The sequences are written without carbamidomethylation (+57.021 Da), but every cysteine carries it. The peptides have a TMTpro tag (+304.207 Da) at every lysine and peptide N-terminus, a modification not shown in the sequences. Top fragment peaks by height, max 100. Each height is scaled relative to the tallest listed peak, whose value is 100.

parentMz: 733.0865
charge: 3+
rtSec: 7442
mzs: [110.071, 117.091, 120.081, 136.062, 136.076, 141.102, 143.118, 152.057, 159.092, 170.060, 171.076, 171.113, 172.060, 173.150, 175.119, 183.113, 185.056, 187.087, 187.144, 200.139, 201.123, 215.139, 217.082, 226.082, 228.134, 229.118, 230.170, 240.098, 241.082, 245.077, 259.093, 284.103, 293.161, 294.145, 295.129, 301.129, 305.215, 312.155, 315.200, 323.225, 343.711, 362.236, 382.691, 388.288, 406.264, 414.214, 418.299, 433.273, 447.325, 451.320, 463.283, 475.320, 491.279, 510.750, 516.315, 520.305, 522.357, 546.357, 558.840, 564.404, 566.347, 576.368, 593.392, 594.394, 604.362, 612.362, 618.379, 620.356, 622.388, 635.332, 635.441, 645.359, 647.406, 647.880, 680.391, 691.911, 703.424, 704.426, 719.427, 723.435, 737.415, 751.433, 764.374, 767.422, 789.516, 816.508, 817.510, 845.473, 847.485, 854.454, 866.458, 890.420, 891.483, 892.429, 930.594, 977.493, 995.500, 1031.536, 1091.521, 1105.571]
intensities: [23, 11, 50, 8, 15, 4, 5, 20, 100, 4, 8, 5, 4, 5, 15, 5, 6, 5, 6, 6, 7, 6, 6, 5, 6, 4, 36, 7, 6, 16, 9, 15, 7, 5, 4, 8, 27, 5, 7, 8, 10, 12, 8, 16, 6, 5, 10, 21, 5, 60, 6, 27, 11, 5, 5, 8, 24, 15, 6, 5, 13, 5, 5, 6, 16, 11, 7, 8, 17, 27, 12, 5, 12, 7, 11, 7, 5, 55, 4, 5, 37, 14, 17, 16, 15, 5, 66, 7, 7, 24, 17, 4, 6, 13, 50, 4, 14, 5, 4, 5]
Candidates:
1. QITGLLWNLSSNDK	very strong, 99%
Elemental formula: C86[13C]14H163N21[15N]4O29
Calculated monoisotopic mass: 2196.2400 Da
Explained intensity: 37%
Bonds covered: 11 of 13
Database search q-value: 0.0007
Species: Homo sapiens
Observed mass: 2196.238 Da
Assignments: 159.092 imm(W), 817.510 b5, 451.320 y1, 704.426 b4, 930.594 b6, 305.215 intact tag, 854.454 y5, 433.273 b1, 767.422 y4, 546.357 b2, 789.516 a5, 566.347 y2, 647.406 b3, 680.391 y3, 414.214 int(LWN)

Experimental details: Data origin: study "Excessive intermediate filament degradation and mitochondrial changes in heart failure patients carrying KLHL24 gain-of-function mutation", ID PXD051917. Species of origin: Homo sapiens. The enzyme used for digestion was trypsin. Mass spectrometer Orbitrap Exploris 480, fragmentation HCD.